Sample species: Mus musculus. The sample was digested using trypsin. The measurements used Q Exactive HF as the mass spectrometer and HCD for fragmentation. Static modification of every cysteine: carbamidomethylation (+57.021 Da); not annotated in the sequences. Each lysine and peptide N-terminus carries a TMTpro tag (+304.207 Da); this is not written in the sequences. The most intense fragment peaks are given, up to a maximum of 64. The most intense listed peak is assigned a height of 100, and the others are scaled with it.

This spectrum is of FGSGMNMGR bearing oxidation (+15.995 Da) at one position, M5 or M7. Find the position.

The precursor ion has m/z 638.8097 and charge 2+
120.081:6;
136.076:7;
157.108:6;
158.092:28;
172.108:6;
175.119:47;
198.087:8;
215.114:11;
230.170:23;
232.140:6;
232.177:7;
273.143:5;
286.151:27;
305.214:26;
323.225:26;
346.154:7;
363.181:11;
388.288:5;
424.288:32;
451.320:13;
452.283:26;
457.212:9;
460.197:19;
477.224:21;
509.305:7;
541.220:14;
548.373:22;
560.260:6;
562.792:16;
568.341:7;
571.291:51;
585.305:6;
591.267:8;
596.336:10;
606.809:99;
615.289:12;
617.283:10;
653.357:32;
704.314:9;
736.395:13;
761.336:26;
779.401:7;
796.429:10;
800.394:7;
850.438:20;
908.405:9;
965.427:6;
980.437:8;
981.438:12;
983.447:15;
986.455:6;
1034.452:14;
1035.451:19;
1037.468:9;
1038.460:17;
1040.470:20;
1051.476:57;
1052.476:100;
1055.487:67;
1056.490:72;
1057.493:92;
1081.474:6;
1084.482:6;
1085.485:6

Evidence: y3 at 363.181, y4 at 477.224 and b5 at 800.394. Fits M5. Does not fit M7. It sits on M5: FGSGM(ox)NMGR.

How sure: secure
Peak annotations: 175.119 y1 | 232.140 y2 | 363.181 y3 | 477.224 y4 | 452.283 b1 | 509.305 b2 | 596.336 b3 | 653.357 b4 | 800.394 b5 | 157.108 y1-18 | 158.092 y1-17 | 215.114 y2-17 | 346.154 y3-17 | 460.197 y4-17 | 560.260 y5-64 | 617.283 y6-64 | 704.314 y7-64 | 761.336 y8-64 | 736.395 b5-64 | 850.438 b6-64 | 1084.482 b8-18 | 424.288 a1 | 568.341 a3 | 606.809 parent-64(2+) | 120.081 imm(F) | 305.214 tag ion | 1085.485 b8-18+i